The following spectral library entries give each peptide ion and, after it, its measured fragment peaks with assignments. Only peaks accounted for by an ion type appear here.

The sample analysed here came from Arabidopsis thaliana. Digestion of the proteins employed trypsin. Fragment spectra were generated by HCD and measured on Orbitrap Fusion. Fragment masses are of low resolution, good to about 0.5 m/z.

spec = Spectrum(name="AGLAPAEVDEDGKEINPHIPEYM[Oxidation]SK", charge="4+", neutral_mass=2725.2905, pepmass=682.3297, m_z=[805.7, 242.1, 770.3, 706.4, 749.7, 1009.7, 285.2, 773.2, 313.2, 883.4, 1117.6, 553.9, 1059.5, 752.3, 544.3, 1118.6], abundance=[9999, 6098, 5546, 2903, 2119, 1765, 1608, 1540, 1379, 1000, 972, 882, 840, 787, 707, 568], ann=["b16 2+ or y21 3+", "b3", "y6", "y18 3+", "y19 3+", "y17 2+", "a4", "y20 3+", "b4", "y7", "y9", "y14 3+", "y18 2+", "y6-H2O", "y4", "y9 iso1"])
Estimated confidence: 0.99

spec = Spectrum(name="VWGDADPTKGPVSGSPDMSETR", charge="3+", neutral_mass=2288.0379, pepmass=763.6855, m_z=[823.6, 1002.6, 835.4, 258.1, 974.0, 286.1, 1319.6, 825.1, 881.4, 979.4, 724.3, 1066.5, 1095.5, 836.2, 916.7, 623.3, 1262.5, 922.4, 644.2], abundance=[9999, 9203, 6264, 4135, 2710, 2649, 2492, 2206, 1970, 1752, 1747, 1692, 1538, 1512, 1399, 1345, 1216, 1064, 932], ann=["y16 2+", "y20 2+", "y7", "a2", "y19 2+", "b2", "y13", "b17-H2O 2+", "y17 2+", "y9", "y14 2+", "y10", "y21 2+", "y7 iso1", "y18 2+", "y5", "y12", "y8", "b6"])
Estimated confidence: 0.99

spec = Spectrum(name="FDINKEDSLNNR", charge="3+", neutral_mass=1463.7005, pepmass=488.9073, m_z=[847.4, 659.7, 718.4, 603.3, 403.3, 235.1, 719.4, 545.3, 263.1, 848.4, 602.3, 829.4, 700.3, 516.3, 386.2, 289.1, 747.3, 431.9], abundance=[9999, 7838, 7204, 6575, 5320, 4522, 4400, 3919, 3893, 3459, 3366, 2771, 1909, 1856, 1762, 1663, 1548, 1453], ann=["y7", "y11 2+", "y6", "y5", "y3", "a2", "y6 iso1", "y9 2+", "b2", "y7 iso1", "y10 2+", "y7-H2O", "y6-H2O", "y4", "y3-NH3", "y2", "b6", "b7 2+"])
Estimated confidence: 0.99